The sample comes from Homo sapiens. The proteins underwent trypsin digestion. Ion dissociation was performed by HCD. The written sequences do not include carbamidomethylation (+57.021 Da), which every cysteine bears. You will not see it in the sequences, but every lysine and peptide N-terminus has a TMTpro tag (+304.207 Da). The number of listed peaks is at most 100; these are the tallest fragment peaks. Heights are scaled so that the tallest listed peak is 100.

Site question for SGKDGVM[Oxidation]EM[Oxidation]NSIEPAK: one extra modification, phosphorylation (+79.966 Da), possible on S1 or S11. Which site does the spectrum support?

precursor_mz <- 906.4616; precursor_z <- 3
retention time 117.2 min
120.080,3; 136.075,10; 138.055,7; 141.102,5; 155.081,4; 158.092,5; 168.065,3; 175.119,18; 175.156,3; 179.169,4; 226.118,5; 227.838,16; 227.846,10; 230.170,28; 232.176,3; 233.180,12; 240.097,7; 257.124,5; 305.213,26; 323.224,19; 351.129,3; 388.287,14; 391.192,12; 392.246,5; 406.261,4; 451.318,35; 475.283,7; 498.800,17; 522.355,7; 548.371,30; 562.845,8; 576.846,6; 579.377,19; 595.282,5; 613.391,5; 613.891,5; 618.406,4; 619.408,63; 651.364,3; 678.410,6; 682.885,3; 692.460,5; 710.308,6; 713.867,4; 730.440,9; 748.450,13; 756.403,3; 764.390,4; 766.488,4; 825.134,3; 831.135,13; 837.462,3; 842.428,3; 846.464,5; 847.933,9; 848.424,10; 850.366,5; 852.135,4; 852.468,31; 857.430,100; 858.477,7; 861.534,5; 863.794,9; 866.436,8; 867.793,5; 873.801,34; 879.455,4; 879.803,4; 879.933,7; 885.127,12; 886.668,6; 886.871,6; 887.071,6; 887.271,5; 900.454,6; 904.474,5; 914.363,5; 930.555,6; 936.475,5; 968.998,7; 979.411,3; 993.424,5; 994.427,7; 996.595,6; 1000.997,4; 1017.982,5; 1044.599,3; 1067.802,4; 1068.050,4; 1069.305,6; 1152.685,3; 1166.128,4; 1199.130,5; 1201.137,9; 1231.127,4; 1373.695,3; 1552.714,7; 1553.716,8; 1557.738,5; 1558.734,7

Result: site S11, SGKDGVM[Oxidation]EM[Oxidation]NS[Phospho]IEPAK. Placement on S11 fits b4++ at 498.800, b6++ at 576.846 and b4 at 996.595; placement on S1 does not.

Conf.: 99%
Matched peaks: tag ion = 305.21; b1 = 392.25; y1 = 451.32; b4++ = 498.80; y2 = 522.36; b6++ = 576.85; y3 = 619.41; y4-H2O = 730.44; y4 = 748.45; y5 = 861.53; precursor-H3PO4+++ = 873.80; b11-H3PO4++ = 879.93; precursor-CH4SO+++ = 885.13; precursor-H2O+++ = 900.45; y6-H3PO4 = 930.56; b12-H3PO4++ = 936.48; b4 = 996.60; b13-H3PO4++ = 1001.00; y7-H3PO4 = 1044.60; b6 = 1152.69